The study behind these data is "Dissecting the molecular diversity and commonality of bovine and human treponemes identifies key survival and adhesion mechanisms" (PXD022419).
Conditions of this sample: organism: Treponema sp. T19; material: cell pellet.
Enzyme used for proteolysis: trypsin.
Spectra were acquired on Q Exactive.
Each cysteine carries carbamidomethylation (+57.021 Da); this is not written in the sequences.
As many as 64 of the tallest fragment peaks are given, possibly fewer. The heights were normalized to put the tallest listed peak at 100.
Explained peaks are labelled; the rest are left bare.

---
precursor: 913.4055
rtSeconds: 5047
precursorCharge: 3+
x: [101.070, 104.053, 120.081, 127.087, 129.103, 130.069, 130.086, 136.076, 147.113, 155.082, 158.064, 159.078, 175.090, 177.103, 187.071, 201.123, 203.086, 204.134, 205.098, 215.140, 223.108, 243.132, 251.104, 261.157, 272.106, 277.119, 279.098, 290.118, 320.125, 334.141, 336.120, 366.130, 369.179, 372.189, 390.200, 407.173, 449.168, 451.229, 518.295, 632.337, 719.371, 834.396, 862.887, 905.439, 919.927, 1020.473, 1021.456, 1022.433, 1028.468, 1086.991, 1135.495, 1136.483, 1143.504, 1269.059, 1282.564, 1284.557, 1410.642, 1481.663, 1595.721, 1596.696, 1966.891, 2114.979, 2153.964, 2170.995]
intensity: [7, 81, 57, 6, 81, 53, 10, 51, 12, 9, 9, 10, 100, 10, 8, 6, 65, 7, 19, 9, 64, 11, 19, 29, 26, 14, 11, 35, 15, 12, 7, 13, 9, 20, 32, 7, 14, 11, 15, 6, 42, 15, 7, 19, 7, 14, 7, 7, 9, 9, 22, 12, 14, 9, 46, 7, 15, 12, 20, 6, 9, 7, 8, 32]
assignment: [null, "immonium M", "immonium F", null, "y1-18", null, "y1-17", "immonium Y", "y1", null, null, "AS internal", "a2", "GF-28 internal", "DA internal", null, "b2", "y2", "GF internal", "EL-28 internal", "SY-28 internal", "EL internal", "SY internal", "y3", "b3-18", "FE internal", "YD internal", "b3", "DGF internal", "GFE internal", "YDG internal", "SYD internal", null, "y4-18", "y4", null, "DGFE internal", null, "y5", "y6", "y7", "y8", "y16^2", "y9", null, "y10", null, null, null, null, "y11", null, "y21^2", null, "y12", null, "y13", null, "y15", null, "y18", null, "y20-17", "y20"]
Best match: MASYDGFELENAKFDDADSNKEGGK
Confidence in the match: almost certain, 99%
Next best: nothing close
Mods: none
Formula: C116H172N30O45S
Calculated mass: 2737.1814 Da
Error: +4.9 ppm
Share of listed intensity explained: 84%
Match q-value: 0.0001
Precursor neutral mass: 2737.195 Da
Order not shown by the fragments: M1-A2, G6-F7, E8-L9, N11-A12